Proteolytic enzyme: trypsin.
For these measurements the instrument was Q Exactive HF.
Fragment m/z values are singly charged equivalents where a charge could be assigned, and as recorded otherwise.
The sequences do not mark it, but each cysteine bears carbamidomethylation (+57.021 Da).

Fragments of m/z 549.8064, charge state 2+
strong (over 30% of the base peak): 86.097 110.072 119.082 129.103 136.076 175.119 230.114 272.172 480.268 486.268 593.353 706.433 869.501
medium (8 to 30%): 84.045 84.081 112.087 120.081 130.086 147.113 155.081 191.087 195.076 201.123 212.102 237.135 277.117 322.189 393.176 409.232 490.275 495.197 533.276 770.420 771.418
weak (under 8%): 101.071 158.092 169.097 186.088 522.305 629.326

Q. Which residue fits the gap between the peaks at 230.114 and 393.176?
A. The step is 163.062; tyrosine (Y) has residue mass 163.063 and matches it.

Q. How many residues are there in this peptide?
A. 9 amino acid residues.

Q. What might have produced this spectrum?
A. TQYLLAHPR (99%)

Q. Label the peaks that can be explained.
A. 84.045 (Imm-Q-NH3) | 86.097 (Imm-L/I) | 101.071 (Imm-Q) | 110.072 (Imm-H) | 112.087 (Imm-R-NH3) | 136.076 (Imm-Y) | 158.092 (y1-NH3) | 175.119 (y1) | 212.102 (b2-H2O) | 230.114 (b2) | 272.172 (y2) | 322.189 (internal LAH) | 393.176 (b3) | 409.232 (y3) | 480.268 (y4) | 593.353 (y5) | 706.433 (y6) | 869.501 (y7)

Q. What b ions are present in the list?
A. b2 and b3.

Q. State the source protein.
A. Major membrane protein I (mmpI3, A0ABY3YTV6), residues 345 to 353.

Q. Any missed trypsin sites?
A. Count: 0.

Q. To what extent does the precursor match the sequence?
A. The mass error is +0.1 ppm, as the calculated m/z is 549.8064.